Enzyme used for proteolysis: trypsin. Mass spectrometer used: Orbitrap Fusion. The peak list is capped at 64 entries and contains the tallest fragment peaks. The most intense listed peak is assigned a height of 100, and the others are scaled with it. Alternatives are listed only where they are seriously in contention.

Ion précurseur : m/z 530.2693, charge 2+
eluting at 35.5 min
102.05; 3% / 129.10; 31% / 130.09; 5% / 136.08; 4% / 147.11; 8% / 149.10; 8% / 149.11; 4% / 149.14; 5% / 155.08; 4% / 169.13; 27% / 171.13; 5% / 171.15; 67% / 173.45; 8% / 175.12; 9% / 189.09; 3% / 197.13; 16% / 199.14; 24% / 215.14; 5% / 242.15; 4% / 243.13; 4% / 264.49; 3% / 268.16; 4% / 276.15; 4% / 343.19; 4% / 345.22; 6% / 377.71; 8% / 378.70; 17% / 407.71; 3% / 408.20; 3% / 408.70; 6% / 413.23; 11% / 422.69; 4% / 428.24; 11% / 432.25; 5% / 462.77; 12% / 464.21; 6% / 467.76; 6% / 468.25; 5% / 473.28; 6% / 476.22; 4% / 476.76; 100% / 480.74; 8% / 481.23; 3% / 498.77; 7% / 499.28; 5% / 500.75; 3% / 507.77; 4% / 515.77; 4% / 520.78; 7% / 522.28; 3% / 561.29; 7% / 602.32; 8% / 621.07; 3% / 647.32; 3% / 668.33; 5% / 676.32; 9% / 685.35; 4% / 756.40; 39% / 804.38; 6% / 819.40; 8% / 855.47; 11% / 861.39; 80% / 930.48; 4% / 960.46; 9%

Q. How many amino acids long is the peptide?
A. A total of 10 residues.

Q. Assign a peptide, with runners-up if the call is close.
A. VVGQDEGVEK (99%)

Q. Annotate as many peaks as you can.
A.
  861.39 y8
  171.15 a2
  129.10 y1-18
  199.14 b2
  676.32 y6
  960.46 y9
  147.11 y1
  480.74 y9^2+
  561.29 y5
  804.38 y7
  130.09 y1-17
  432.25 y4
  422.69 y8-17^2+
  276.15 y2
  481.23 b5-18
  102.05 E immonium

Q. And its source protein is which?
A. Chaperone protein ClpB (clpB, A0ABV1D325, Enterocloster hominis), residues 571 to 580.

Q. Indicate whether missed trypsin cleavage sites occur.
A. No missed sites.